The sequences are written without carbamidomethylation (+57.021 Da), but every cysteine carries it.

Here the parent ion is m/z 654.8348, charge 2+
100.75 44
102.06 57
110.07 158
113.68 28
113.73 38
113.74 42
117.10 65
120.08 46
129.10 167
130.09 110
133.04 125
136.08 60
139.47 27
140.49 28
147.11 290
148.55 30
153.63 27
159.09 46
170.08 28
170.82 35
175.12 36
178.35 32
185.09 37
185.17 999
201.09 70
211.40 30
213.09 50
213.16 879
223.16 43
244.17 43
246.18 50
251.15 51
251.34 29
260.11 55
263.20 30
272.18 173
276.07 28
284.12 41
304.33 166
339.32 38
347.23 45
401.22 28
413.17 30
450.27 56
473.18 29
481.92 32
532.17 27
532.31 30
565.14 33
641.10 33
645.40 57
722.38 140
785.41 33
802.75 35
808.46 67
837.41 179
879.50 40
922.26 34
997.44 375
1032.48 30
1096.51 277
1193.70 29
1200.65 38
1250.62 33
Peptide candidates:
  VLVCDNGTGFVK (0.99)
Monoisotopic mass: 1307.6544 Da; Bond coverage: 7 of 11; Neutral mass: 1307.655 Da; Residues whose order the peaks leave open: V1-L2, N6-T8, G9-F10
Fragment matches: 120.08 (imm. F), 129.10 (y1-H2O), 130.09 (y1-NH3), 133.04 (imm. C(cam)), 147.11 (y1), 185.17 (a2), 213.16 (b2), 246.18 (y2), 260.11 (int. VC), 276.07 (int. CD), 450.27 (y4), 722.38 (y7), 837.41 (y8), 997.44 (y9), 1096.51 (y10)
Likely co-fragmented peptide: ETAEAYLGQTVK (2+, m/z 655.34): 347.23 (y3), 532.31 (y5), 645.40 (y6), 808.46 (y7), 879.50 (y8)

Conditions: Digestion: trypsin. MS used: Q Exactive.